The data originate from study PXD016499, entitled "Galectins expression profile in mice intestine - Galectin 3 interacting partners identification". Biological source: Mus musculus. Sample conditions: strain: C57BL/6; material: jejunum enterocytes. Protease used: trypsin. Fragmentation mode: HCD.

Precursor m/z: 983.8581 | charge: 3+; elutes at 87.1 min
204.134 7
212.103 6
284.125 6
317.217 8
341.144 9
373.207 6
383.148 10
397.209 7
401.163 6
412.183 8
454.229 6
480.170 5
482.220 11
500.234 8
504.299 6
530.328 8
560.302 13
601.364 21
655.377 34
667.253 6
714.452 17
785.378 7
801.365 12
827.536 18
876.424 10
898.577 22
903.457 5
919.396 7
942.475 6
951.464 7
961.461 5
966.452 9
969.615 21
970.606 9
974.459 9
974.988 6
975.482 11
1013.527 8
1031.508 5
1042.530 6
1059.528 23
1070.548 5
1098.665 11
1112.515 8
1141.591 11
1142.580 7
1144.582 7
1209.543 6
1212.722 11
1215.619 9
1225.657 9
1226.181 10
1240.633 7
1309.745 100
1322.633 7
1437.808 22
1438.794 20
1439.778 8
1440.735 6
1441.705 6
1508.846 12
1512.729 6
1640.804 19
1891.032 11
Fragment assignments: 530.33 (y4) | 601.36 (y5 +A) | 714.45 (y6 +L) | 827.54 (y7 +L) | 898.58 (y8 +A) | 969.62 (y9 +A) | 1098.67 (y10 +E) | 1309.75 (y12 +PN) | 655.38 (y12^2+) | 1437.81 (y14 +GA) | 1508.85 (y15 +A) | 1891.03 (y19) | 1225.66 (y25^2+) | 401.16 (b4) | 500.23 (b5 +V) | 1059.53 (b11) | 1441.71 (b15) | 1512.73 (b16 +A) | 785.38 (b17^2+ +G) | 1640.80 (b18 +A) | 482.22 (b5-H2O) | 212.10 (internal-PN) | 284.13 (internal-PEG) | 341.14 (internal-PNE) | 412.18 (internal-APNE) | 454.23 (internal-PEGVA)
Peptide: SDPTVGSSTKVPEGVAGAPNEAALLALIER
Estimated confidence: 0.90
Next best: nothing close
PTMs: none
Monoisotopic mass: 2948.5455 Da
Precursor error: +2.4 ppm
Share of listed intensity explained: 58%
From protein: RNA-binding protein 47 (Rbm47, Q91WT8)
Residues: 12-41
Species: Mus musculus
Neutral mass: 2948.552 Da
Order taken from the database: S1-T4, G6-V11, P12-V15, P19-N20, L27-R30